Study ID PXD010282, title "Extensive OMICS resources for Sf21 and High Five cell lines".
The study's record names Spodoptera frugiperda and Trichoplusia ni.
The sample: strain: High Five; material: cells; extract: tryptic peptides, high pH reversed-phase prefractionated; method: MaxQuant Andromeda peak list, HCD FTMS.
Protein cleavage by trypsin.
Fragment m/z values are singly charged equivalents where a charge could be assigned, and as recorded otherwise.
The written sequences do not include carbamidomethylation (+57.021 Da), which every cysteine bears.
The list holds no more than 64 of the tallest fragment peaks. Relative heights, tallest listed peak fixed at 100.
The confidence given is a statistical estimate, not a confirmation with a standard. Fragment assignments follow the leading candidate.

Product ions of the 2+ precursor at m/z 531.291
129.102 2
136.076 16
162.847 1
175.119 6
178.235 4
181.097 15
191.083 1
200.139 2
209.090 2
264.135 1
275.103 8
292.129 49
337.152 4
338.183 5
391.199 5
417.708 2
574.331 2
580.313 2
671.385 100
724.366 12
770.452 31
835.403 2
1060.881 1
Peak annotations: imm. Y at 136.076; y1 at 175.119; a2 at 264.135; b2-NH3 at 275.103; b2 at 292.129; b3 at 391.199; y5 at 574.331; y6 at 671.385; y7 at 770.452
Ranked matches:
1. YQVPASQLR - confident, 99%
Theoretical neutral mass: 1060.5665 Da | Share of listed intensity explained: 80% | Bonds covered: 4 of 8 | Protein match: m7GpppX diphosphatase (LOC113505511, A0A7E5WTA2) | Protein's organism: Trichoplusia ni | Measured neutral mass: 1060.567 Da